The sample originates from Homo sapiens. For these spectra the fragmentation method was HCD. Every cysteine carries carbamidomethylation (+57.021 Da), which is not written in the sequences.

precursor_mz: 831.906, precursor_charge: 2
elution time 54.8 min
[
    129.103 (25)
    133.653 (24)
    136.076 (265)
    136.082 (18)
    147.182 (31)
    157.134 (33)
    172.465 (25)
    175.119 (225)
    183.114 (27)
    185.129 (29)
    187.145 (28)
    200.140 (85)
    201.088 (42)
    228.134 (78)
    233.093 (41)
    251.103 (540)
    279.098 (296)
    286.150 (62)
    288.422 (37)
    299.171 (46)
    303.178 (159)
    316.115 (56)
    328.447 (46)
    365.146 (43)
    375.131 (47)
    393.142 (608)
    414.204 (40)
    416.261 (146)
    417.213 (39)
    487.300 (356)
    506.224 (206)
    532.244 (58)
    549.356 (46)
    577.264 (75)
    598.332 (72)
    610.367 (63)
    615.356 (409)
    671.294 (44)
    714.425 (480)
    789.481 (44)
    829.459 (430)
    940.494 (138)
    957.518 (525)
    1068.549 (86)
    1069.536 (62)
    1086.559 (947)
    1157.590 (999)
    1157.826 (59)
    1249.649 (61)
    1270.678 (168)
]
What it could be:
1. DYNLAEQDVQALQR	99%
Modified residues: none
Theoretical neutral mass: 1661.8009 Da
Intensity explained: 90%
Organism: Homo sapiens
Peak assignments: Y immonium (136.076), int(LA-CO) (157.134), y1 (175.119), int(LA) (185.129), int(NL-CO) (200.140), int(AE) (201.088), int(NL) (228.134), a2 (251.103), b2 (279.098), y2-NH3 (286.150), int(NLA) (299.171), y2 (303.178), a3 (365.146), b3-H2O (375.131), b3 (393.142), y3 (416.261), y4 (487.300), b4 (506.224), b5 (577.264), y5-NH3 (598.332), y5 (615.356), y6 (714.425), y7 (829.459), y8-NH3 (940.494), y8 (957.518), y9-H2O (1068.549), y9-NH3 (1069.536), y9 (1086.559), y10 (1157.590), y11 (1270.678)